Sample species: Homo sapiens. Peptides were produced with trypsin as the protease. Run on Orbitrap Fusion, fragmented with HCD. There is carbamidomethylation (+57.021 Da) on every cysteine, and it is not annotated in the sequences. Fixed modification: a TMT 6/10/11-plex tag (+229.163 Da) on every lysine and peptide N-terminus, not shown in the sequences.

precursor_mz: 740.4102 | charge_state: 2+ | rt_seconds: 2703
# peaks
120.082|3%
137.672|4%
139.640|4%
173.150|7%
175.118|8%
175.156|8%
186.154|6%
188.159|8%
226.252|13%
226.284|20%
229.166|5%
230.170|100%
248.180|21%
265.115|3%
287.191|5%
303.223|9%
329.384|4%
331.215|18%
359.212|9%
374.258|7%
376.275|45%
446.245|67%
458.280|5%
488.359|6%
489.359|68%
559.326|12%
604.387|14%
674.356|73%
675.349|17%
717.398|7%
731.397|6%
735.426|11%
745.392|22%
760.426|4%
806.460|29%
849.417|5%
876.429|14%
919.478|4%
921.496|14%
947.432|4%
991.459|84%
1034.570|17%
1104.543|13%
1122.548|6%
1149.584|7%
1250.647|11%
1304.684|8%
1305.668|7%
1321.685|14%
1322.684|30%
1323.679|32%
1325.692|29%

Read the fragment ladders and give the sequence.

The neutral mass calculated from the precursor m/z 740.4102 and charge 2+ is 1478.806 Da.

y series (read from the C-terminus; start 19.018, water plus a proton):
y1 376.275: +357.257 = K(+229.16)
y2 489.359: +113.084 = L/I
y3 604.387: +115.028 = D
y4 735.426: +131.039 = M
y5 806.460: +71.034 = A
y6 921.496: +115.036 = D
y7 1034.570: +113.074 = L/I
y8 1149.584: +115.014 = D
From the last y ion to the intact peptide (MH+): 330.23 = T with the terminal +229.16

b series | from N-terminus | start H+ (1.007):
b1 331.215: +330.208 = T with the terminal +229.16
b2 446.245: +115.030 = D
b3 559.326: +113.081 = L/I
b4 674.356: +115.030 = D
b5 745.392: +71.036 = A
b6 876.429: +131.037 = M
b7 991.459: +115.030 = D
b8 1104.543: +113.084 = L/I
Remaining mass between the last b ion and MH+ - H2O: 357.26 = K(+229.16)

Matched to TDLDAMDIK, 1478.806 Da calc. These steps cannot tell L from I.

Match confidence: 0.99
Explained peaks: whole tag 230.170, a1 303.223, b1 331.215, y4-H2O(2+) 359.212, y1 376.275, b2 446.245, y2 489.359, b3 559.326, y3 604.387, b4 674.356, a5 717.398, precursor-H2O(2+) 731.397, y4 735.426, b5 745.392, y5 806.460, b6 876.429, y6 921.496, b7 991.459, y7 1034.570, b8 1104.543, y8 1149.584